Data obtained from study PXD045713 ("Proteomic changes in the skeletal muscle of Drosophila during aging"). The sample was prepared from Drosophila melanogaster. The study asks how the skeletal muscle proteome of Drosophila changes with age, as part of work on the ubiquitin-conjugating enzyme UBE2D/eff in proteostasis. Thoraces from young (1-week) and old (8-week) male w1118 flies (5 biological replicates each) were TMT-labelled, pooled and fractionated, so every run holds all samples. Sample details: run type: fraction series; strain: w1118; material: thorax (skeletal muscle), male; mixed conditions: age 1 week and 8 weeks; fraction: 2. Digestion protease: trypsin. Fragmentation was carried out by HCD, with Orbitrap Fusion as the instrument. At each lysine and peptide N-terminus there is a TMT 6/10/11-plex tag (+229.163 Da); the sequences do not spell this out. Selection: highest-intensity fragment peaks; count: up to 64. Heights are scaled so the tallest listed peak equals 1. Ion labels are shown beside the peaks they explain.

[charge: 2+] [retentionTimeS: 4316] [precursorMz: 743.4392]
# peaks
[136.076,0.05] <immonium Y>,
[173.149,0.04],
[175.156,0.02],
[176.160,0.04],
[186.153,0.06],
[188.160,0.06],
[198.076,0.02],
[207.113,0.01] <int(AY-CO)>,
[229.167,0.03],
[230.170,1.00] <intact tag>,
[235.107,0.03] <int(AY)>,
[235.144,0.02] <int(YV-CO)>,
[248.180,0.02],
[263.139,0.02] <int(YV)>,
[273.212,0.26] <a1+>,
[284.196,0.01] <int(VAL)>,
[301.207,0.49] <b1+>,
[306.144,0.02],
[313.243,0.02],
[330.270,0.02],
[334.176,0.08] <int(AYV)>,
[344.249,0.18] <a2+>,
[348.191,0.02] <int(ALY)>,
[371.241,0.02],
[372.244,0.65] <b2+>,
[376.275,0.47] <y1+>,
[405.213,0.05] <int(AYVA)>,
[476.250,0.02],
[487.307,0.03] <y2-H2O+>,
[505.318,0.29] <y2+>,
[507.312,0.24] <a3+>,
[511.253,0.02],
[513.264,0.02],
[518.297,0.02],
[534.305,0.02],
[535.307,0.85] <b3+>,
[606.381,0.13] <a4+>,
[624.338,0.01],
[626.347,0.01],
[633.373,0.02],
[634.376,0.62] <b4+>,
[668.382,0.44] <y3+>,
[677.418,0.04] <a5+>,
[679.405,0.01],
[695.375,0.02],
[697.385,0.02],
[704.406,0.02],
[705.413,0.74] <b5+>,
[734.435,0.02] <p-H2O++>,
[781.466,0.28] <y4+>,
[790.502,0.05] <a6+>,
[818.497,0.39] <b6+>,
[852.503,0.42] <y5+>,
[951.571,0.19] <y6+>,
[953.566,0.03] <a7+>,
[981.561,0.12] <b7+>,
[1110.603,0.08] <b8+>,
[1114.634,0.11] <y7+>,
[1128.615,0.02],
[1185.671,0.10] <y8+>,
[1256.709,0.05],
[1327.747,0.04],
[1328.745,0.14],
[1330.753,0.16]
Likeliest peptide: AAYVALYEK
Posterior probability: 99%
Theoretical neutral mass: 1484.8645 Da
Error: -0.4 ppm
Share of listed intensity explained: 90%
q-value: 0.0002
Source protein: Acyl-CoA binding protein 5 (Acbp5, Q9VSP9)
Protein positions: 68-76
Residues the ladder does not order: none